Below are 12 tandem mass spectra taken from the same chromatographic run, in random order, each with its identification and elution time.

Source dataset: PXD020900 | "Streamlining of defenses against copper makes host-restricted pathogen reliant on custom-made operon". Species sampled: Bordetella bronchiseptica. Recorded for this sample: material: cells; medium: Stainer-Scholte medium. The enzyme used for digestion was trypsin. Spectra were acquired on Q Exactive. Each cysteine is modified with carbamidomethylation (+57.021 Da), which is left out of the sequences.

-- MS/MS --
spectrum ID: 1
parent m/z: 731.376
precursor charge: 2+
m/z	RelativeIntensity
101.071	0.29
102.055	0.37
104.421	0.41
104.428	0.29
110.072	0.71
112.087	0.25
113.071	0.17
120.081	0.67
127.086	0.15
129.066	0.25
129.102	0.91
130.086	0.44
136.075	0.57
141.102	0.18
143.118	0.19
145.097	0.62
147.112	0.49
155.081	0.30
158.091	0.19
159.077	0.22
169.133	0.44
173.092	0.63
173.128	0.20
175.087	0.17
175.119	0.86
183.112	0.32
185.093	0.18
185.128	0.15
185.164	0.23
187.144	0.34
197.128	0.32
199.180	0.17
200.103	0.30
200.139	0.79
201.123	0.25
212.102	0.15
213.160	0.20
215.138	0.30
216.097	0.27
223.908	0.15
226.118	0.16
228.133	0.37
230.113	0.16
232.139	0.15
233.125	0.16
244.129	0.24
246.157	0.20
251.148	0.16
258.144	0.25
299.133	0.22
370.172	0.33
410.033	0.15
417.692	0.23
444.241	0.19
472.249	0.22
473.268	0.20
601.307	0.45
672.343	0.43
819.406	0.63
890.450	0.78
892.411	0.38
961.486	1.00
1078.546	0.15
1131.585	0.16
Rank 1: TAASGIAAFASPNAGR - 99%
What each peak is: {"y1": 175.12, "y2": 232.14, "y6": 601.31, "y7": 672.34, "y8": 819.41, "y9": 890.45, "y10": 961.49, "y12": 1131.59, "b2": 173.09, "b3": 244.13, "y1-NH3": 158.09, "y10-H2O++": 472.25, "b2-H2O": 155.08, "b3-H2O": 226.12, "b5-H2O": 370.17, "a2": 145.10, "int AAS-H2O": 212.10, "int ASG": 216.10, "int AAS": 230.11, "int SGI": 258.14, "int SPN": 299.13, "immonium R-NH3": 112.09, "immonium F": 120.08}
Retention time: 125.9 min

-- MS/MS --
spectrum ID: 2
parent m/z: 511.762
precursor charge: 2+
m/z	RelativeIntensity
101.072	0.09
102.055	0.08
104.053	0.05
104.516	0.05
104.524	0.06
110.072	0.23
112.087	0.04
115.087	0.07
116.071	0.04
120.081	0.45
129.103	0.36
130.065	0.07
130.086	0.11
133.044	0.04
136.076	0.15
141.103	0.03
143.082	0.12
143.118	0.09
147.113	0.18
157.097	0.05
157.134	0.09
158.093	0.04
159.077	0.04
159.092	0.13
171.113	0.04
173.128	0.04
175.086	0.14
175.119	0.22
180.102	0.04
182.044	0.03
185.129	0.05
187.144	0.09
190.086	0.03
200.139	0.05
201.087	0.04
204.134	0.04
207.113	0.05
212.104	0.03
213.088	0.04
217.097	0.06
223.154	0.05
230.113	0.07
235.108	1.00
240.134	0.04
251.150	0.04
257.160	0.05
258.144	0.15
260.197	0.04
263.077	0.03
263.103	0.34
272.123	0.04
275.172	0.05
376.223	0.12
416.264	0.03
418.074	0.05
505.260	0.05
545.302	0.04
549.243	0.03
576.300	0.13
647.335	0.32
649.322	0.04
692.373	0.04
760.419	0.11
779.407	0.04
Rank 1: DFIAAETQK - 99%
What each peak is: {"y1": 147.11, "y2": 275.17, "y3": 376.22, "y4": 505.26, "y5": 576.30, "y6": 647.34, "y7": 760.42, "b2": 263.10, "y1-H2O": 129.10, "y1-NH3": 130.09, "y2-H2O": 257.16, "y2-NH3": 258.14, "a2": 235.11, "int AA-CO": 115.09, "int AA": 143.08, "int IA-CO": 157.13, "int IA": 185.13, "int AE": 201.09, "int TQ-H2O": 212.10, "int TQ": 230.11, "int AAE": 272.12, "immonium Q": 101.07, "immonium E": 102.06, "immonium F": 120.08}
Retention time: 88.6 min

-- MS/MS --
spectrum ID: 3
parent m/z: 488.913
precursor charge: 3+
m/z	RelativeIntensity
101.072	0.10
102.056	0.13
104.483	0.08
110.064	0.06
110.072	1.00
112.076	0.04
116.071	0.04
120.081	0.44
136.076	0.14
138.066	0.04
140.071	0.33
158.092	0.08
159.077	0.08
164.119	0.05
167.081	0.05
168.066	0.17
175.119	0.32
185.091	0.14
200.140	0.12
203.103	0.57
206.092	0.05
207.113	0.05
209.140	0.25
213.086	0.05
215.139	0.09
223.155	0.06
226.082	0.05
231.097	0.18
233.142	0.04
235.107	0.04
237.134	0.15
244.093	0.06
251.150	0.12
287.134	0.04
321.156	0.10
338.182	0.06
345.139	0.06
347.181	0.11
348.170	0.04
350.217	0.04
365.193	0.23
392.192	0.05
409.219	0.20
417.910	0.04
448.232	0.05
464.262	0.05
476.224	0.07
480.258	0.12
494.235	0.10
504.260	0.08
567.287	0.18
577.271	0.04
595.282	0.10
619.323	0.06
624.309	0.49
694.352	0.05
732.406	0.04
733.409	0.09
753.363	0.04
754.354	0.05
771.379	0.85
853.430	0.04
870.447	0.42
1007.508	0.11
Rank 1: TENLHVFGSAAYR - 99%
What each peak is: {"y1": 175.12, "y2": 338.18, "y3": 409.22, "y4": 480.26, "y5": 567.29, "y6": 624.31, "y7": 771.38, "y8": 870.45, "y9": 1007.51, "y9++": 504.26, "b2": 231.10, "b3": 345.14, "b5": 595.28, "b6": 694.35, "y1-NH3": 158.09, "y2-NH3": 321.16, "y3-NH3": 392.19, "y7-H2O": 753.36, "y7-NH3": 754.35, "b2-H2O": 213.09, "b5-H2O": 577.27, "a2": 203.10, "int SA": 159.08, "int AY-CO": 207.11, "int HV-CO": 209.14, "int LH-CO": 223.16, "int EN-H2O": 226.08, "int AY": 235.11, "int HV": 237.13, "int EN": 244.09, "int LH": 251.15, "int GSAA": 287.13, "int LHV": 350.22, "int NLH": 365.19, "int NLHV": 464.26, "int ENLH": 494.24, "immonium E": 102.06, "immonium H": 110.07, "immonium F": 120.08, "immonium Y": 136.08}
Retention time: 101.3 min

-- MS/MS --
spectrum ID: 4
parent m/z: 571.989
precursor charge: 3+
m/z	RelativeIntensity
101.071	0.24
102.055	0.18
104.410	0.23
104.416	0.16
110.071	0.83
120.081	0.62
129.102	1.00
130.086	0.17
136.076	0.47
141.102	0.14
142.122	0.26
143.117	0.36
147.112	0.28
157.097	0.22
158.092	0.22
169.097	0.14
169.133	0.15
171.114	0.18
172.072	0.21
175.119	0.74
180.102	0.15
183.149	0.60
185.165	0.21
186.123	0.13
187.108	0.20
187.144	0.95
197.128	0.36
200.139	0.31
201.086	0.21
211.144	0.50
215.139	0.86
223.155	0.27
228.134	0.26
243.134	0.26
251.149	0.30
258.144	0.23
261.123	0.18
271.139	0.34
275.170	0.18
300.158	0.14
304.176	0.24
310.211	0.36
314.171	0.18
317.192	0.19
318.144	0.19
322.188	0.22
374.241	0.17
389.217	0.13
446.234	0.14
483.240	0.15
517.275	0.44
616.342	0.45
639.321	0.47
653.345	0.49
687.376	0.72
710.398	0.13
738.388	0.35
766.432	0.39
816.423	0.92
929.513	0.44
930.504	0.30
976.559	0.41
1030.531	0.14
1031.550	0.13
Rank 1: HLAPYGVPLIGINHGR - 99%
What each peak is: {"y1": 175.12, "y4": 483.24, "y6": 653.35, "y7": 766.43, "y9": 976.56, "b2": 251.15, "b3": 322.19, "b6": 639.32, "b7": 738.39, "y1-NH3": 158.09, "b3-H2O": 304.18, "b9-H2O": 930.50, "a2": 223.16, "a7": 710.40, "int VPL": 310.21, "int PYG": 318.14, "immonium H": 110.07, "immonium Y": 136.08}
Retention time: 139.8 min

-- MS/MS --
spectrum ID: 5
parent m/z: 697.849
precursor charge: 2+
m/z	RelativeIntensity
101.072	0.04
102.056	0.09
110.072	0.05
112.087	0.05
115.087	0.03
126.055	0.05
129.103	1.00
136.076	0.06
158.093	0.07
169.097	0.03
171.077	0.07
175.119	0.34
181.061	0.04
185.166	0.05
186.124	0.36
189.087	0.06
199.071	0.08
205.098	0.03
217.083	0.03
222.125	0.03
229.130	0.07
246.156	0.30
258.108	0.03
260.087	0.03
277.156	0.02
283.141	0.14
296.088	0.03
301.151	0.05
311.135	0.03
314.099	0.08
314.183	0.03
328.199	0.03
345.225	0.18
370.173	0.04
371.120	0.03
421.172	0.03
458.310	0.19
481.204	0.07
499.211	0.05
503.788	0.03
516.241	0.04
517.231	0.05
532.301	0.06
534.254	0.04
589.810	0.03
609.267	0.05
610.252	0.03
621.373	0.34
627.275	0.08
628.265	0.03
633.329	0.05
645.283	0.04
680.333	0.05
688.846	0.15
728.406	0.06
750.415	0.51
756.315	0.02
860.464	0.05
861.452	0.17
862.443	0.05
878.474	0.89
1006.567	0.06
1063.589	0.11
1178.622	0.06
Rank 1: ESDGKQEYLVAR - 99%
What each peak is: {"y1": 175.12, "y2": 246.16, "y3": 345.23, "y4": 458.31, "y5": 621.37, "y6": 750.42, "y7": 878.47, "y8": 1006.57, "y8++": 503.79, "y9": 1063.59, "y9++": 532.30, "y10": 1178.62, "y10++": 589.81, "y11++": 633.33, "b2": 217.08, "b5": 517.23, "b6": 645.28, "y1-NH3": 158.09, "y2-NH3": 229.13, "y3-NH3": 328.20, "y7-H2O": 860.46, "y7-NH3": 861.45, "b2-H2O": 199.07, "b3-H2O": 314.10, "b4-H2O": 371.12, "b5-H2O": 499.21, "b6-H2O": 627.28, "b6-NH3": 628.27, "b7-H2O": 756.32, "a1": 102.06, "a2": 189.09, "parent-H2O++": 688.85, "int GK": 186.12, "int QE": 258.11, "int SDG": 260.09, "int YL": 277.16, "int DGK": 301.15, "int GKQ": 314.18, "int QEY": 421.17, "int QEYL": 534.25, "immonium Q": 101.07, "immonium R-NH3": 112.09, "immonium Y": 136.08}
Retention time: 59.7 min

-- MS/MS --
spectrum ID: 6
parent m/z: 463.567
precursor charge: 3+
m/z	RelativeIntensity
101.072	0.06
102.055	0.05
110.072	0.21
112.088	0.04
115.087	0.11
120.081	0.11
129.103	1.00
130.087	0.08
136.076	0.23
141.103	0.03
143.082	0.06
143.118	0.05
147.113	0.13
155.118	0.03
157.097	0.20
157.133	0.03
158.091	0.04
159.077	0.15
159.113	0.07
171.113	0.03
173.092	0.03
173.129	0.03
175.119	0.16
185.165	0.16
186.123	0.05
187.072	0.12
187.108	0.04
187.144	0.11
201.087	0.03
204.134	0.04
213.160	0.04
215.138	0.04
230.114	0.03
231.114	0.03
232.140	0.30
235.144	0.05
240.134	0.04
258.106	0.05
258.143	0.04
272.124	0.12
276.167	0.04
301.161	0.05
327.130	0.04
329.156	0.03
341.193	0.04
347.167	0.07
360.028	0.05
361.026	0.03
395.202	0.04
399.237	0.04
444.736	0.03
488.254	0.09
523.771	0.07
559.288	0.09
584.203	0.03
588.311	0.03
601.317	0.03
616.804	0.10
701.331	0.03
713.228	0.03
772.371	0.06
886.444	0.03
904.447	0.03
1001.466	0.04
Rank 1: GVDAASVAGTGRDGR - 99%
What each peak is: {"y1": 175.12, "y2": 232.14, "y3": 347.17, "y8++": 395.20, "y9++": 444.74, "y10++": 488.25, "y11++": 523.77, "y12++": 559.29, "y13++": 616.80, "b2": 157.10, "b3": 272.12, "y1-NH3": 158.09, "y3-H2O": 329.16, "y7-NH3": 701.33, "y8-NH3": 772.37, "a2": 129.10, "int AA-CO": 115.09, "int AA": 143.08, "int VA-CO": 143.12, "int AS": 159.08, "int SV-CO": 159.11, "int VA": 171.11, "int DA": 187.07, "int SV": 187.11, "int AAS": 230.11, "int ASV-H2O": 240.13, "int DAA": 258.11, "int ASV": 258.14, "immonium R-NH3": 112.09}
Retention time: 53.6 min

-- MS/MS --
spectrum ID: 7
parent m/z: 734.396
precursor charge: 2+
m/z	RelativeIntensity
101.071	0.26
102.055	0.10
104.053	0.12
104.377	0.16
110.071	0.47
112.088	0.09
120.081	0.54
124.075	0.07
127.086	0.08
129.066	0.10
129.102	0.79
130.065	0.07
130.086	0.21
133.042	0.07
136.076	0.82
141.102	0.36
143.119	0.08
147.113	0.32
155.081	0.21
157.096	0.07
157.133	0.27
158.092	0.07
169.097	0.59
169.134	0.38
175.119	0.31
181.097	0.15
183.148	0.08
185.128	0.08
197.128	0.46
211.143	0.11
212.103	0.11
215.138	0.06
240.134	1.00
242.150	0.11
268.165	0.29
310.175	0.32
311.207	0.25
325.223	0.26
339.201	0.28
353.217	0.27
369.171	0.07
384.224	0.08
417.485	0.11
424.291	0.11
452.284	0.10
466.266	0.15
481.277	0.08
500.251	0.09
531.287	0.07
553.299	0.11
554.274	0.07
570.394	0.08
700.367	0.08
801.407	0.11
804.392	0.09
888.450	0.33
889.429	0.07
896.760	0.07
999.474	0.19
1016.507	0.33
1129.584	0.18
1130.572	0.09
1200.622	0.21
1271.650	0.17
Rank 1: VPAAIQSTFSGVYK - 99%
What each peak is: {"y1": 147.11, "y2": 310.18, "y4": 466.27, "y5": 553.30, "y6": 700.37, "y7": 801.41, "y8": 888.45, "y9": 1016.51, "y10": 1129.58, "y11": 1200.62, "y12": 1271.65, "b2": 197.13, "b3": 268.17, "b4": 339.20, "b5": 452.28, "y1-H2O": 129.10, "y1-NH3": 130.09, "y9-NH3": 999.47, "y9-NH3++": 500.25, "a2": 169.13, "a4": 311.21, "a5": 424.29, "int PA-CO": 141.10, "int GV": 157.10, "int AI-CO": 157.13, "int PA": 169.10, "int AI": 185.13, "int PAA": 240.13, "int IQ": 242.15, "int PAAI": 353.22, "int AAIQ": 384.22, "int PAAIQ": 481.28, "immonium Q": 101.07, "immonium F": 120.08, "immonium Y": 136.08}
Retention time: 154.0 min

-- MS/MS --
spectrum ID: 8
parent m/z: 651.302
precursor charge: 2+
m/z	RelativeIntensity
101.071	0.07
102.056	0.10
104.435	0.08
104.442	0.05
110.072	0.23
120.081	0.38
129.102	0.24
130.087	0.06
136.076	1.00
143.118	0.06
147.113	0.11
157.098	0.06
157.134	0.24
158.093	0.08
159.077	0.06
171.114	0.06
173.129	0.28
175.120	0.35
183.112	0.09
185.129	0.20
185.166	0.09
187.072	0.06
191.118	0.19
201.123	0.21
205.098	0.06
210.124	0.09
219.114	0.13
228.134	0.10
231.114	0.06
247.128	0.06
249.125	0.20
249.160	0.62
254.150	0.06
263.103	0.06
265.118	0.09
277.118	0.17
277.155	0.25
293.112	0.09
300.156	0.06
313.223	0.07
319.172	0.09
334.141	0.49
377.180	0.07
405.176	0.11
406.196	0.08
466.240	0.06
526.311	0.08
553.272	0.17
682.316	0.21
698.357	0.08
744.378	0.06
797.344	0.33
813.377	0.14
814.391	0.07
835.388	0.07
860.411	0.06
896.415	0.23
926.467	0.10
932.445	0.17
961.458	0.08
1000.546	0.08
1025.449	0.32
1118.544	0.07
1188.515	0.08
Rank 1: LYEVDESGSFR - 99%
What each peak is: {"y1": 175.12, "y4": 466.24, "y5": 553.27, "y6": 682.32, "y7": 797.34, "y8": 896.42, "y9": 1025.45, "y10": 1188.52, "b2": 277.16, "b3": 406.20, "y1-NH3": 158.09, "a2": 249.16, "int YE-CO": 265.12, "int YE": 293.11, "immonium E": 102.06, "immonium F": 120.08, "immonium Y": 136.08}
Retention time: 116.2 min

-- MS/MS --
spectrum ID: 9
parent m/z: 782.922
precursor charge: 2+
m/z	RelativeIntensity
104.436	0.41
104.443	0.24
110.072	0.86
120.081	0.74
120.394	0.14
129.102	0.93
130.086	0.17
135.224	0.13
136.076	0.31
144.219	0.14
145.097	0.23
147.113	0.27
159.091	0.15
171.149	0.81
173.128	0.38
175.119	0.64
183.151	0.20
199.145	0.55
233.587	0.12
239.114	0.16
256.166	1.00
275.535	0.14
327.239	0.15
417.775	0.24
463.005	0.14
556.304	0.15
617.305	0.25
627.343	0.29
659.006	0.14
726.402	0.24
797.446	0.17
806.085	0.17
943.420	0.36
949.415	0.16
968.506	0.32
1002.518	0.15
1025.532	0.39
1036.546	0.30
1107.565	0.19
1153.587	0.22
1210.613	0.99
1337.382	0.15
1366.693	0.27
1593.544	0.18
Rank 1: VVGVGGAGGNAVAHMIR - 99%
What each peak is: {"y1": 175.12, "y4": 556.30, "y5": 627.34, "y6": 726.40, "y7": 797.45, "y9": 968.51, "y10": 1025.53, "y12": 1153.59, "y13": 1210.61, "y15": 1366.69, "b2": 199.15, "b3": 256.17, "a2": 171.15, "immonium H": 110.07}
Retention time: 116.2 min

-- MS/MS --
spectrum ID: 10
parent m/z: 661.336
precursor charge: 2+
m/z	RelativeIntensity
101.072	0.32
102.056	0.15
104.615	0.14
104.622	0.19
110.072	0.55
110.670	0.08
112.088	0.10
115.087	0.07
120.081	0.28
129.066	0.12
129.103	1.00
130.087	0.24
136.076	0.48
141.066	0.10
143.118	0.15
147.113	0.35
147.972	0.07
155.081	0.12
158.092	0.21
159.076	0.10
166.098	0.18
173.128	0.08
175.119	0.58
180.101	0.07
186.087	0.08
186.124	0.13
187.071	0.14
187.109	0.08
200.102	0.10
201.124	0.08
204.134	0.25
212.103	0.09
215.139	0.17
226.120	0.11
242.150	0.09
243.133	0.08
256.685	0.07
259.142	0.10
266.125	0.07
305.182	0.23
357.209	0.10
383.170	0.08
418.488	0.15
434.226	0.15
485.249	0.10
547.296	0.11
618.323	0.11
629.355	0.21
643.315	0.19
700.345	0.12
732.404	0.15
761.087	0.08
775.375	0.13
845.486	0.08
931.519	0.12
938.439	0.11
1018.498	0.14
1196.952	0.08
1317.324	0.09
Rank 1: M[Oxidation]DKGDVIIETGK - 99%
What each peak is: {"y1": 147.11, "y2": 204.13, "y3": 305.18, "y4": 434.23, "y9": 931.52, "b7": 775.38, "y1-H2O": 129.10, "y1-NH3": 130.09, "y2-H2O": 186.12, "y2-NH3": 187.11, "immonium E": 102.06}
Retention time: 60.2 min

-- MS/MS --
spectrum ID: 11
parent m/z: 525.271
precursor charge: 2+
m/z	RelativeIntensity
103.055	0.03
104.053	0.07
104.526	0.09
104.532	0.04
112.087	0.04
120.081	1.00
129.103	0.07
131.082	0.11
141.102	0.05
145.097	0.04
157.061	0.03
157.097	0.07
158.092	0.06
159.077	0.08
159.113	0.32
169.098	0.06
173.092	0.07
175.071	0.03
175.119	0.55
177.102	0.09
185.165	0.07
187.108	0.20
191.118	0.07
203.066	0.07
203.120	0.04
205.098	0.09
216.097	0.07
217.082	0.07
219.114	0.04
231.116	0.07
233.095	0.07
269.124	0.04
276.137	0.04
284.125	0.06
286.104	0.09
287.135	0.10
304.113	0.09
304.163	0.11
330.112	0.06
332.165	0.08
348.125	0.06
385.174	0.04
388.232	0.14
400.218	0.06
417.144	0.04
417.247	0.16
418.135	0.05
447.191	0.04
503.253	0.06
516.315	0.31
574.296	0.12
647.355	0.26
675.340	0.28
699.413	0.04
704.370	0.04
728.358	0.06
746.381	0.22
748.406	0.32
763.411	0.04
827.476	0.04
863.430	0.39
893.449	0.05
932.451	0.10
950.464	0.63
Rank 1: VSDTMVIER - 99%
What each peak is: {"y1": 175.12, "y2": 304.16, "y3": 417.25, "y4": 516.32, "y5": 647.36, "y6": 748.41, "y7": 863.43, "y8": 950.46, "b2": 187.11, "b7": 746.38, "y1-NH3": 158.09, "y2-NH3": 287.14, "y3-NH3": 400.22, "y8-H2O": 932.45, "b2-H2O": 169.10, "b3-H2O": 284.13, "b4-H2O": 385.17, "a2": 159.11, "int SD-CO": 175.07, "int SD": 203.07, "int MV-CO": 203.12, "int DT": 217.08, "int MV": 231.12, "int TM": 233.10, "int SDT-H2O": 286.10, "int SDT": 304.11, "int DTM-H2O": 330.11, "int TMV": 332.17, "int DTM": 348.13, "int DTMV": 447.19, "immonium M": 104.05, "immonium R-NH3": 112.09}
Likely interfering peptide: VGFATADNVR (2+, m/z 525.27): b2 157.10, y3 388.23, y5 574.30, y6 675.34, y8 893.45
Retention time: 85.4 min

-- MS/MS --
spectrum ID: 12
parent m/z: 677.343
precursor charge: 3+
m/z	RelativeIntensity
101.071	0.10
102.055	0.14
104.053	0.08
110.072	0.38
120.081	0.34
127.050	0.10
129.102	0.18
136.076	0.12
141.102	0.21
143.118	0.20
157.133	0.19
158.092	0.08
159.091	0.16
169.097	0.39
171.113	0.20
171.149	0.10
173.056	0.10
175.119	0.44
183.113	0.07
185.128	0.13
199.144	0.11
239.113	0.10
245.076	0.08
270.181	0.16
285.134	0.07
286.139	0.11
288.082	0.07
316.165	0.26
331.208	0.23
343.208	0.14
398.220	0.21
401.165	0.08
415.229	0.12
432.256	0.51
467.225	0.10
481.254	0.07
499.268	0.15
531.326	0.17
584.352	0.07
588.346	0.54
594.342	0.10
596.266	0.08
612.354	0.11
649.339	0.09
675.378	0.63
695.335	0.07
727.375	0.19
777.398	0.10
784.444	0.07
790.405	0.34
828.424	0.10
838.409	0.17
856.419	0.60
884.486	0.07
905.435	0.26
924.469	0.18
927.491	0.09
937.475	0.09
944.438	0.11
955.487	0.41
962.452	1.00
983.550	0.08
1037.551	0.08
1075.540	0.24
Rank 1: LFHTLDEVLGDDSGVTGVR - 99%
What each peak is: {"y1": 175.12, "y3": 331.21, "y4": 432.26, "y5": 531.33, "y6": 588.35, "y7": 675.38, "y8": 790.41, "y9": 905.44, "y10": 962.45, "y11": 1075.54, "b3": 398.22, "b4": 499.27, "b5": 612.35, "b6": 727.38, "b7": 856.42, "b8": 955.49, "y1-NH3": 158.09, "y4-NH3": 415.23, "y10-H2O": 944.44, "b4-H2O": 481.25, "b5-H2O": 594.34, "b7-H2O": 838.41, "b8-H2O": 937.48, "a5": 584.35, "a7": 828.42, "a8": 927.49, "int LG-CO": 143.12, "int LG": 171.11, "int GD": 173.06, "int HT": 239.11, "int DE": 245.08, "int VLG": 270.18, "int FH": 285.13, "int LGD": 286.14, "int GDD": 288.08, "int LGDD": 401.17, "int HTLD": 467.23, "immonium E": 102.06, "immonium H": 110.07, "immonium F": 120.08}
Retention time: 186.0 min